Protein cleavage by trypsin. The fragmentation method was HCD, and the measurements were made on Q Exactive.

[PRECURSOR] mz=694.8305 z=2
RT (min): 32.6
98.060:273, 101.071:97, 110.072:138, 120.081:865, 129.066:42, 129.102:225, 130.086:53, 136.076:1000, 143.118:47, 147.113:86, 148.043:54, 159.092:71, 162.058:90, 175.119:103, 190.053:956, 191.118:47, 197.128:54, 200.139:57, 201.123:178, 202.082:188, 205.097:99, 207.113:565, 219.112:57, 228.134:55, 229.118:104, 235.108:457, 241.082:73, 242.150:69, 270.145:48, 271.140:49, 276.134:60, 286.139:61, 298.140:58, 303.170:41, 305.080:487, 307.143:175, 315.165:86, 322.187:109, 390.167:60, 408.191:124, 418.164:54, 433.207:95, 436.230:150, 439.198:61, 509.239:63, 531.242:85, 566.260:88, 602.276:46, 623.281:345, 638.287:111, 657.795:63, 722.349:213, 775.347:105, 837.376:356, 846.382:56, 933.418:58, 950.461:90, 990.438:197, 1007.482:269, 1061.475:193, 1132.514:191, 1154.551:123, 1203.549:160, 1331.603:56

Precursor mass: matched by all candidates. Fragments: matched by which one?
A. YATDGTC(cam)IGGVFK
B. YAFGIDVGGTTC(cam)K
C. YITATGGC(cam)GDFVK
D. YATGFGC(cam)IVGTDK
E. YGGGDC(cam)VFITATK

Option B.

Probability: 99%
Marked peaks:
mz,ion
147.113,y1+ +K
307.143,y2+ +C(cam)
408.191,y3+ +T
509.239,y4+ +T
566.260,y5+ +G
623.281,y6+ +G
722.349,y7+ +V
837.376,y8+ +D
950.461,y9+ +I
1007.482,y10+ +G
1154.551,y11+ +F
235.108,b2+ +YA
439.198,b4+ +FG
129.102,y1-H2O+
130.086,y1-NH3+
207.113,a2+
191.118,internal AF-CO
201.123,internal ID-CO
205.097,internal FG
219.112,internal AF
229.118,internal ID
276.134,internal AFG
286.139,internal GID
315.165,internal VGGT
433.207,internal FGID
120.081,immonium F
136.076,immonium Y